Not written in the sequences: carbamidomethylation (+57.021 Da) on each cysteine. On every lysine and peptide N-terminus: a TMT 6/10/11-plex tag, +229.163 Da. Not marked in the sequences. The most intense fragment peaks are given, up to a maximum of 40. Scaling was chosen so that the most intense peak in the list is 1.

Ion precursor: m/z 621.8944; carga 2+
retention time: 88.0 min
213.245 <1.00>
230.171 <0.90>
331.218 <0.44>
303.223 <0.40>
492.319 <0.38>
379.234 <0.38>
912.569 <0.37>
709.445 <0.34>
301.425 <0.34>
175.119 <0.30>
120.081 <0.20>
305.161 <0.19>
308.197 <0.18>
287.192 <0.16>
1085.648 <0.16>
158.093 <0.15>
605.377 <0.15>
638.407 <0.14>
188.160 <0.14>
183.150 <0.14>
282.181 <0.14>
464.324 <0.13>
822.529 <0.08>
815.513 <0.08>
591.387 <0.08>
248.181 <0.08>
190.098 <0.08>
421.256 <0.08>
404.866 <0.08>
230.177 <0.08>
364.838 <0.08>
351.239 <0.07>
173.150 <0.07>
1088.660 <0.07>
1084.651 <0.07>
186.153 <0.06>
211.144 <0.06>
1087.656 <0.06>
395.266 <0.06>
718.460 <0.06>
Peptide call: TPPLALVFR
Estimated probability: 0.99
PTMs: only the fixed ones | Theoretical neutral mass: 1241.7699 Da | Precursor error: +3.5 ppm | Intensity explained: 64% | Bond coverage: 7 of 8 | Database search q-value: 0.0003 | Residues whose order the peaks leave open: V7-F8
Assigned peaks:
| m/z | ion |
|---|---|
| 230.171 | whole tag |
| 331.218 | b1 |
| 303.223 | a1 |
| 492.319 | internal-PPLAL |
| 379.234 | internal-PPLA |
| 912.569 | y8 |
| 709.445 | b5 |
| 175.119 | y1 |
| 120.081 | imm(F) |
| 305.161 | y2-NH3 |
| 308.197 | internal-PPL |
| 158.093 | y1-NH3 |
| 605.377 | y5 |
| 638.407 | b4 |
| 282.181 | internal-PLA |
| 822.529 | b6 |
| 815.513 | y7 |
| 591.387 | internal-PPLALV |
| 421.256 | y3 |
| 395.266 | internal-PLAL |
| 718.460 | y6 |

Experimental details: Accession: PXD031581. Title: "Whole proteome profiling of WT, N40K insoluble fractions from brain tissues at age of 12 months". Sampled organism(s): Mus musculus. Recorded for this sample: run type: fraction series; material: hippocampus; time: 12 months of age; extract: RIPA-insoluble fraction (8 M urea, 2% SDS); tmt mix: wild type and N40K transgenic; fraction: 34. Peptides were produced with trypsin as the protease. Spectra from Q Exactive HF, fragmentation method HCD.